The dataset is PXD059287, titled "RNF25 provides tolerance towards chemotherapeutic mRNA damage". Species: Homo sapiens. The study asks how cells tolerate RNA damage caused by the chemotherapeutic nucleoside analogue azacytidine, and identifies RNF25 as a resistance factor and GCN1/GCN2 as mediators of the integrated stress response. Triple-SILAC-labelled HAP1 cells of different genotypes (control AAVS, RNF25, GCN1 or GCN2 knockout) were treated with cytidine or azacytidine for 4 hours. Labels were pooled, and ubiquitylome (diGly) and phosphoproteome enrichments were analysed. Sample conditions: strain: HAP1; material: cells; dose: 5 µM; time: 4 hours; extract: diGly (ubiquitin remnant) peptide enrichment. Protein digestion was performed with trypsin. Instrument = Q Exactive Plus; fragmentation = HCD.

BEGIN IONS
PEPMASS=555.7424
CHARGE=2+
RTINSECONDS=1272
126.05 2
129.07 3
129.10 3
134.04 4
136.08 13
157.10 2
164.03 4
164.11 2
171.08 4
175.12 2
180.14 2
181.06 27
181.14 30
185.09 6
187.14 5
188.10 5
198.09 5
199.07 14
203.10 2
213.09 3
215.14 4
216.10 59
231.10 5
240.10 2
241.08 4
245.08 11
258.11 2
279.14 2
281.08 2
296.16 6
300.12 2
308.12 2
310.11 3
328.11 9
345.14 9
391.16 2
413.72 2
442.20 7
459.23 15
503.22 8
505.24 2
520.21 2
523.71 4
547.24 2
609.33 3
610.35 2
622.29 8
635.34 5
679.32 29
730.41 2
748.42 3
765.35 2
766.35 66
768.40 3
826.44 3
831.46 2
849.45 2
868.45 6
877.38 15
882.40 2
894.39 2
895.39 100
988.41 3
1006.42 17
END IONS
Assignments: y1 +R[Label:13C(6)] at 181.14 | y2 +D at 296.16 | y3 +Y at 459.23 | y4 +Y at 622.29 | y5 +G at 679.32 | y6 +S at 766.35 | y7 +E at 895.39 | b2 +SQ at 216.10 | b3 +E at 345.14 | y1-NH3 at 164.11 | y2-NH3 at 279.14 | y3-NH3 at 442.20 | y7-H2O at 877.38 | y8-NH3 at 1006.42 | y8-H2O++ at 503.22 | b2-H2O at 198.09 | b2-NH3 at 199.07 | b3-NH3 at 328.11 | a2 at 188.10 | internal QE-H2O at 240.10 | internal QE at 258.11 | internal SGY at 308.12 | imm Y at 136.08
Ranked matches:
1. SQESGYYDR[Label:13C(6)] (prob. 99%)
Modifications: a heavy SILAC label on R9
Theoretical neutral mass: 1109.4721 Da
Share of listed intensity explained: 73%
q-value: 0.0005
Source protein: Matrin-3 (MATR3, P43243)
Taxon: Homo sapiens
Stretches of unproven order: S1-Q2